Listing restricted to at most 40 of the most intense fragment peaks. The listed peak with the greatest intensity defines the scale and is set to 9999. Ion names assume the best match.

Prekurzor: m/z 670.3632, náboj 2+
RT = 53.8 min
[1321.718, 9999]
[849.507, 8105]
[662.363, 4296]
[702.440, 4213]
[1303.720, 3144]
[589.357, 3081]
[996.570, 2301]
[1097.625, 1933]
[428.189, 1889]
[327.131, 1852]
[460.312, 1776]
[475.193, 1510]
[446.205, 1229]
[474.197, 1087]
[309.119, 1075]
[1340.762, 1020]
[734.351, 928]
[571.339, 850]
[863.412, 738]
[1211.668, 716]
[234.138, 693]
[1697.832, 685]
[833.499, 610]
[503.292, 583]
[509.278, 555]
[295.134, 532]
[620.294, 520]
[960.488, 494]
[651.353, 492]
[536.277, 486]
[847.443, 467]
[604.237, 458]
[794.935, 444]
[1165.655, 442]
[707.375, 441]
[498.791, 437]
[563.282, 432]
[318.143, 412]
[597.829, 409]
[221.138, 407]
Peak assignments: 460.312 (y4), 589.357 (y5), 702.440 (y6), 849.507 (y7), 996.570 (y8), 498.791 (y8++), 1097.625 (y9), 1211.668 (y10), 571.339 (y5-H2O), 597.829 (y10-NH3++), 327.131 (b3-NH3), 474.197 (b4-NH3), 734.351 (b6-NH3), 509.278 (int TFFL)
Interpretation: QNTFFLELLSK
Posterior probability: 99%
Mods: none
Chemical formula: C63H98N14O18
Theoretical neutral mass: 1338.7184 Da
Bond coverage: 7 of 10
From protein: Glycosyltransferase involved in cell wall bisynthesis (SAMN05444388_105258, A0A1M5P838)
Protein positions: 62-72
Neutral mass: 1338.712 Da
Residues whose order the peaks leave open: L8-K11

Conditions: The material is from Flavobacterium johnsoniae. The proteins were cleaved with trypsin. These spectra were measured on timsTOF Pro.